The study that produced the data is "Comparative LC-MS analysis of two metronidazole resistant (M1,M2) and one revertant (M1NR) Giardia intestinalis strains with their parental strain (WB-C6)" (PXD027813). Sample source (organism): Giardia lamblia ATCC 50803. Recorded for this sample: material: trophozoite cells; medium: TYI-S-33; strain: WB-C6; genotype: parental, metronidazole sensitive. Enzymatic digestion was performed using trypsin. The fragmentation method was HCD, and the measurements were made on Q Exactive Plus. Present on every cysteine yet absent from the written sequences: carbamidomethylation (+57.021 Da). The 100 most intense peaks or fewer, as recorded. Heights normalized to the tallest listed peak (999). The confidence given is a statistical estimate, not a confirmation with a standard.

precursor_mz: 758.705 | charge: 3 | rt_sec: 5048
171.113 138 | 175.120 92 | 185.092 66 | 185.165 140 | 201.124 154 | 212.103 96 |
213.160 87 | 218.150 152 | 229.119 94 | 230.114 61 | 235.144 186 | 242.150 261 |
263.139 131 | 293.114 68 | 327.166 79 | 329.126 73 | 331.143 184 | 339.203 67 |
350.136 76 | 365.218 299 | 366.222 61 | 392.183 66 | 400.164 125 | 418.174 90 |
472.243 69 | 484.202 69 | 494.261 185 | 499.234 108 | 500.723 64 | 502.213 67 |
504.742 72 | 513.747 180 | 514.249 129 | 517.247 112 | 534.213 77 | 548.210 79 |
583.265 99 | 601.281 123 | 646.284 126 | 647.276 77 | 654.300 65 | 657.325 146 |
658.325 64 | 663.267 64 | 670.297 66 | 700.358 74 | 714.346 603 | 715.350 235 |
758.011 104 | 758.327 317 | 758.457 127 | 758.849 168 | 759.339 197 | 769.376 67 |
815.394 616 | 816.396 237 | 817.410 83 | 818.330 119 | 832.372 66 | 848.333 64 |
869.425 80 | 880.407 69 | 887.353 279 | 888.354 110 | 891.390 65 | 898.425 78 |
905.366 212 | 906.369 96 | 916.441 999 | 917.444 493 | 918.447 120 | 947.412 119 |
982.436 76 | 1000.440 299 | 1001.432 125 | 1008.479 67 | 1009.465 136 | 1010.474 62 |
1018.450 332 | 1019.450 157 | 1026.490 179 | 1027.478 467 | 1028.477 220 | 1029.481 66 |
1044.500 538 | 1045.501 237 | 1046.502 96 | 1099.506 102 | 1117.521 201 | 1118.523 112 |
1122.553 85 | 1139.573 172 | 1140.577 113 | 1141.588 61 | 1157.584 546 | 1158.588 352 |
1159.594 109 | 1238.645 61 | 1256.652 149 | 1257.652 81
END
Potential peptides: {"VACSVEGDSLVIQTTGYEFAK": "confident, 99%"}
Modifications: only the fixed ones; Formula: C99H156N24O35S; Theoretical neutral mass: 2273.0886 Da; Share of listed intensity explained: 75%; Bonds covered: 17 of 20; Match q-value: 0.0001; Precursor neutral mass: 2273.093 Da
Marked peaks: {"171.113": "b2", "185.165": "internal LV-CO", "201.124": "y2-NH3", "212.103": "internal QT-H2O", "213.160": "internal LV", "218.150": "y2", "229.119": "internal VE", "230.114": "internal QT", "242.150": "internal IQ", "293.114": "internal YE", "331.143": "b3", "350.136": "internal GYE", "365.218": "y3", "366.222": "y3 isotope", "400.164": "b4-H2O", "418.174": "b4", "494.261": "y4", "499.234": "b5-H2O", "513.747": "y9-H2O++", "514.249": "y9-H2O++ isotope", "517.247": "b5", "646.284": "b6", "657.325": "y5", "658.325": "y5 isotope", "714.346": "y6", "715.350": "y6 isotope", "815.394": "y7", "816.396": "y7 isotope", "818.330": "b8", "887.353": "b9-H2O", "888.354": "b9-H2O isotope", "898.425": "y8-H2O", "905.366": "b9", "906.369": "b9 isotope", "916.441": "y8", "917.444": "y8 isotope", "918.447": "y8 2nd isotope", "1000.440": "b10-H2O", "1018.450": "b10", "1019.450": "b10 isotope", "1026.490": "y9-H2O", "1027.478": "y9-NH3", "1028.477": "y9-NH3 isotope", "1029.481": "y9-NH3 2nd isotope", "1044.500": "y9", "1045.501": "y9 isotope", "1046.502": "y9 2nd isotope", "1099.506": "b11-H2O", "1117.521": "b11", "1118.523": "b11 isotope", "1139.573": "y10-H2O", "1140.577": "y10-H2O isotope", "1141.588": "y10-H2O 2nd isotope", "1157.584": "y10", "1158.588": "y10 isotope", "1159.594": "y10 2nd isotope", "1238.645": "y11-H2O", "1256.652": "y11", "1257.652": "y11 isotope"}